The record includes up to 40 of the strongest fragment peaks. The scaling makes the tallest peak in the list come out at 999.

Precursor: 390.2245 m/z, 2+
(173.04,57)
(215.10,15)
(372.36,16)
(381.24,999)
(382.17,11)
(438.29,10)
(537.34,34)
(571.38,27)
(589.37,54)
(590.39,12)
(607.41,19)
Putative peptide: EIVKHPG
Match confidence: 0.99
PTMs: none
Molecular formula: C35H58N10O10
Calculated mass: 778.4337 Da
Mass error: +0.9 ppm
Explained intensity: 93%
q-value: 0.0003
Protein's organism: Bacillus subtilis
Stretches of unproven order: E1-I2, V3-H5, P6-G7
What each peak is: 173.04 is y2, 381.24 is p-H2O 2+, 537.34 is y5, 589.37 is b5-H2O, 607.41 is b5

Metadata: The sample is from Bacillus subtilis subsp. subtilis str. 168. Recorded for this sample: strain: 168 trp+; material: cells (intracellular proteins); extract: Arg-C digest; method: LTQ Orbitrap Elite, CID. Which fragmentation method? CID. The fragment scans are low resolution (about ±0.5 m/z).